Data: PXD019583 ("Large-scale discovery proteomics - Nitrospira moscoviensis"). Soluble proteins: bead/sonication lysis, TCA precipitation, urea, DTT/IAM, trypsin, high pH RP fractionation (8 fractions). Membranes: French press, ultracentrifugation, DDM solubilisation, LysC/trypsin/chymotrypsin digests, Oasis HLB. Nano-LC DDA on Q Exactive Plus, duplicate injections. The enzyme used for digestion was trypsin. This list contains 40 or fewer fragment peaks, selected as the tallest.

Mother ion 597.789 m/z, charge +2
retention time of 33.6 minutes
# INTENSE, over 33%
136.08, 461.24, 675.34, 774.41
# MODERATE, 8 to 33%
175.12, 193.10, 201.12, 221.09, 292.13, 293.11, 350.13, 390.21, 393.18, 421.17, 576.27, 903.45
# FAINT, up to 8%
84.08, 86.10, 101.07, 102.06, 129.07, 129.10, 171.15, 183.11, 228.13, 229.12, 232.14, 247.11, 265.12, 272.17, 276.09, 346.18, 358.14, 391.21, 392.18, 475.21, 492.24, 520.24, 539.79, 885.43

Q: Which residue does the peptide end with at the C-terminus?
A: The residue is arginine (R).

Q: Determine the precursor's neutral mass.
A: 1193.563 Da, from (m/z − 1.00728) × 2.

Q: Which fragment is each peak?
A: 175.12: y1 +R, 232.14: y2 +G, 390.21: y4 +GT, 461.24: y5 +A, 576.27: y6 +D, 675.34: y7 +V, 774.41: y8 +V, 903.45: y9 +E, 129.07: b2 +AG, 292.13: b3 +Y, 421.17: b4 +E, 520.24: b5 +V, 101.07: a2, 393.18: a4, 492.24: a5, 193.10: internal GY-CO, 201.12: internal EV-CO, 221.09: internal GY, 229.12: internal EV, 265.12: internal YE-CO, 293.11: internal YE, 350.13: internal GYE, 392.18: internal YEV, 102.06: imm. E, 136.08: imm. Y

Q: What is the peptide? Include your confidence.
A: AGYEVVDAGTGR (secure)

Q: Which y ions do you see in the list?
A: y1, y2, y4, y5, y6, y7, y8 and y9.

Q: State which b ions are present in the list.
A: b2, b3, b4 and b5.

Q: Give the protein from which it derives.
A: Histidine kinase (NITMOv2_2557, A0A0K2GDE2), residues 28 to 39.

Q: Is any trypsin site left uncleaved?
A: Missed cleavages: none.